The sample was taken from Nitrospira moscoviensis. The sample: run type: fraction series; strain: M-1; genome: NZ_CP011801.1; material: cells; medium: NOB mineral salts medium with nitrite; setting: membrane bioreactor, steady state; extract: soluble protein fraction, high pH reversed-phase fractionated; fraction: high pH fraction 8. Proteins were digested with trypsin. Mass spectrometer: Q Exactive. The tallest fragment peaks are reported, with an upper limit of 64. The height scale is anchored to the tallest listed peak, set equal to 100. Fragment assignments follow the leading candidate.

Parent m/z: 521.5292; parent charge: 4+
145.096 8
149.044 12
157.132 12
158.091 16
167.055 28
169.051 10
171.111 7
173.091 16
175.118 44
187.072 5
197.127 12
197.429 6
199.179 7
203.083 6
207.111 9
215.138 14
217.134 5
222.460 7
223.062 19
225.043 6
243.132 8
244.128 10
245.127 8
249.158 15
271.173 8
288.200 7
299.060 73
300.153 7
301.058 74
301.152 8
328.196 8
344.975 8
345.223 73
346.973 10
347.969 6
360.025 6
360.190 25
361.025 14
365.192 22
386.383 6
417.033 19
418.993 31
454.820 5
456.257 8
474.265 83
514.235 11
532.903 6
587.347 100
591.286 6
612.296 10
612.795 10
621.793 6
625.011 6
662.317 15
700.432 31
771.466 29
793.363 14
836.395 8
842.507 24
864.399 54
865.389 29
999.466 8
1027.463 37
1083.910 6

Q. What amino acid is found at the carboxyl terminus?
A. R (arginine).

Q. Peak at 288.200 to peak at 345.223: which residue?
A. The difference is 57.023, which corresponds to glycine (G), residue mass 57.021.

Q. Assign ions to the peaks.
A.
145.096  internal TA-CO
158.091  y1-NH3
171.111  internal GI
173.091  internal TA
175.118  y1
187.072  internal EG
197.127  internal LT-H2O
203.083  internal AM
215.138  internal LT
243.132  internal LE
244.128  internal TAA
271.173  y2-NH3
288.200  y2
300.153  internal LEG
328.196  y3-NH3
345.223  y3
365.192  b3
456.257  y4-H2O
474.265  y4
514.235  b9^2
587.347  y5
591.286  b5
612.296  b11-H2O^2
612.795  b11-H2O^2 13C
662.317  b6
700.432  y6
771.466  y7
793.363  b7
842.507  y8
864.399  b8
999.466  a9
1027.463  b9

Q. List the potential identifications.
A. LNHPEAMAYLTAAILEGIR (0.99)

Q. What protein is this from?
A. Urease subunit gamma (ureA, A0A0K2G9N5), residues 30 to 48.